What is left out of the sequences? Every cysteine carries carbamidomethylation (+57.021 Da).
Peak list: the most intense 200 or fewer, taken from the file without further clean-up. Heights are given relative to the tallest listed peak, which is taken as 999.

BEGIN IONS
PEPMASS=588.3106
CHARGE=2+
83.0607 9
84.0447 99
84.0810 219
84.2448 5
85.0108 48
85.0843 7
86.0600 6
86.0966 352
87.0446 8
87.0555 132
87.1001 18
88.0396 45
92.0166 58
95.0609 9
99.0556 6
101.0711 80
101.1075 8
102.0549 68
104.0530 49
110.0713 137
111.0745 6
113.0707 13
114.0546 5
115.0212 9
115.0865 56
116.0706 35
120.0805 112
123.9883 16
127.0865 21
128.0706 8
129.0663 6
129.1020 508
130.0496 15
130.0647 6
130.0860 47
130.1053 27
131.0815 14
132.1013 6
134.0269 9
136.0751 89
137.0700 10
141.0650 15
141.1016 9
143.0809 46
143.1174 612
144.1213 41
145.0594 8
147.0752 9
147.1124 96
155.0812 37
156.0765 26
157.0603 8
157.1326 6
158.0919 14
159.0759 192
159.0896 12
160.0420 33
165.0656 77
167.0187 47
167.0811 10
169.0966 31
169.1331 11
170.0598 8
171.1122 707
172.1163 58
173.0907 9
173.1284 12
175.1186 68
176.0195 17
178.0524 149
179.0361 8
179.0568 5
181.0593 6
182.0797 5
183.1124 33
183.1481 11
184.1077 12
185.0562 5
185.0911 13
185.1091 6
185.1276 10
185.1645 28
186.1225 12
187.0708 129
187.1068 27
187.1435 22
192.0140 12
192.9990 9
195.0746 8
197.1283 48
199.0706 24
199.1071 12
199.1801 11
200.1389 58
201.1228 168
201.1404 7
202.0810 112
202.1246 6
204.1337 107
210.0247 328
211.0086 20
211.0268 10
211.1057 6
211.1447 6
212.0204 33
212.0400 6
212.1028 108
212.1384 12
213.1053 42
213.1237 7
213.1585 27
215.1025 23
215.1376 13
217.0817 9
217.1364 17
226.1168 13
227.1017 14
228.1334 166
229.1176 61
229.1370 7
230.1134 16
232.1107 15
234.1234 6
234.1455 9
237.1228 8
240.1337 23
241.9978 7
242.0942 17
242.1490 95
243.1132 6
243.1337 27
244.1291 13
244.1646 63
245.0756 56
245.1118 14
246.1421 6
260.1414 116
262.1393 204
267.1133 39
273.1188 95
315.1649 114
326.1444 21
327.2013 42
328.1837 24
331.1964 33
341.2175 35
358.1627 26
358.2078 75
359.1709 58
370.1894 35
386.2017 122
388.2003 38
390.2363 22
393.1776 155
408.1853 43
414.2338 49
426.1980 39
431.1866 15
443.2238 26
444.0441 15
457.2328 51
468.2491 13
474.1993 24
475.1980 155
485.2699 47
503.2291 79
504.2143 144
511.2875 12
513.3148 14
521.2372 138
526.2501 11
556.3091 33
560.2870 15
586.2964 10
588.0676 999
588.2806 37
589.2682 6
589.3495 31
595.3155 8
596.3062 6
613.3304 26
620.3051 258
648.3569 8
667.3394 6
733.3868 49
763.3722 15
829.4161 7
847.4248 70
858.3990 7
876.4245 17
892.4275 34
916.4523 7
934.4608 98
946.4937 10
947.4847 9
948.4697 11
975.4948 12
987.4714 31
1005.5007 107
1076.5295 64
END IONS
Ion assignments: 262.14 = y(2)+ +KD; 393.18 = y(3)+ +M; 521.24 = y(4)+ +Q; 620.31 = y(5)+ +V; 733.39 = y(6)+ +I; 847.42 = y(7)+ +N; 934.46 = y(8)+ +S; 1005.50 = y(9)+ +A; 1076.53 = y(10)+ +A; 171.11 = b(2)+ +VA; 242.15 = b(3)+ +A; 443.22 = b(5)+ +SN; 556.31 = b(6)+ +I; 244.13 = y(2)-H2O+; 245.11 = y(2)-NH3+; 503.23 = y(4)-H2O+; 504.21 = y(4)-NH3+; 829.42 = y(7)-H2O+; 916.45 = y(8)-H2O+; 426.20 = b(5)-NH3+; 143.12 = a(2)+; 212.10 = AAS-H2O internal; 230.11 = AAS internal; 273.12 = ASN internal; 315.16 = SNI internal; 327.20 = NIV internal; 341.22 = IVQ internal; 359.17 = VQM internal; 386.20 = ASNI internal; 388.20 = QMK internal; 414.23 = SNIV internal; 84.04 = Q-NH3 immonium; 84.08 = K-NH3 immonium; 86.10 = L/I immonium; 87.06 = N immonium; 88.04 = D immonium; 101.07 = Q immonium; 101.11 = K immonium; 104.05 = M immonium; 85.08 = K-NH3 immonium iso1; 87.10 = L/I immonium iso1; 144.12 = a(2)+ iso1; 172.12 = b(2)+ iso1
Best hit: VAASNIVQMKD (99%)
PTMs: none
Calculated mass: 1174.6016 Da
Mass error: +4.3 ppm
Protein: Proteasome subunit beta type-2 (PSMB2, P49721)
Location: 20-30
Observed mass: 1174.607 Da
Peptide ends: one end was not made by the enzyme
Stretches of unproven order: K10-D11

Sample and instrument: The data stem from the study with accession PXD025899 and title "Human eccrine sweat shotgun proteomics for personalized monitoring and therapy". The sample under study is from Homo sapiens. Digestion protease: trypsin. Acquisition was done on Q Exactive Plus. Peaks come from MaxQuant's processed lists, in which most multiply charged fragments are given as 1+.